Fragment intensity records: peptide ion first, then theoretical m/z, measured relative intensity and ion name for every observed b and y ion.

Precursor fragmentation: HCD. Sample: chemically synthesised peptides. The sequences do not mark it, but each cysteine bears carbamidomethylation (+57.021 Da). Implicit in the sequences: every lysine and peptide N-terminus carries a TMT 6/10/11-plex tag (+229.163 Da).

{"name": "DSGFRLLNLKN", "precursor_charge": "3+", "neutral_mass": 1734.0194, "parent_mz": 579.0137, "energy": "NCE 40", "MZ": [133.061,345.197,396.714,432.229,453.256,489.251,490.319,509.798,566.819,603.403,623.361,636.319,652.406,695.922,717.446,830.530,943.614,1132.631], "int": [5,74,53,16,5,74,58,11,32,42,16,42,5,100,53,21,16,5], "annotation": ["y1","b1","b5++","b2","b6++","b3","y2","b7++","b8++","y3","b9++","b4","y9++","y10++","y4","y5","y6","b8"]}

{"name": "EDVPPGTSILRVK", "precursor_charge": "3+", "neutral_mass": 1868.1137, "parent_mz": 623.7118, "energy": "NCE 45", "MZ": [359.213,376.276,474.240,475.344,573.308,600.387,631.445,648.914,670.361,698.448,824.435,925.483,944.645,1012.515,1102.715,1199.767,1296.820], "int": [15,32,100,17,45,17,1,18,4,1,3,2,2,2,5,16,12], "annotation": ["b1","y1","b2","y2","b3","y9++","y3","y10++","b4","y11++","b6","b7","y6","b8","y8","y9","y10"]}

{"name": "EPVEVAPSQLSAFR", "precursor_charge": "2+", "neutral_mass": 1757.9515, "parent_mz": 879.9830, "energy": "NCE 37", "MZ": [175.119,322.187,359.213,393.224,456.266,480.257,555.334,593.341,684.377,721.399,783.445,808.431,854.482,905.484,976.521,1038.567,1075.589,1166.625,1204.632,1279.710,1303.700,1400.753], "int": [24,4,100,5,13,7,11,5,40,3,24,4,32,33,23,2,21,3,14,1,6,66], "annotation": ["y1","y2","b1","y3","b2","y4","b3","y5","b4","y6","b5","y7","b6","y8","y9","b8","y10","b9","y11","b10","y12","y13"]}

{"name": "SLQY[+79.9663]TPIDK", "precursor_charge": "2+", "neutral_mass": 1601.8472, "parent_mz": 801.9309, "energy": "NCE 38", "MZ": [317.202,376.276,430.286,491.303,558.345,604.387,701.440,801.375,902.422,999.475,1045.517,1112.559,1227.586,1286.660], "int": [49,100,33,29,38,4,52,19,15,1,5,5,9,2], "annotation": ["b1","y1","b2","y2","b3","y3","y4","b4","b5","b6","y6","b7","b8","y8"]}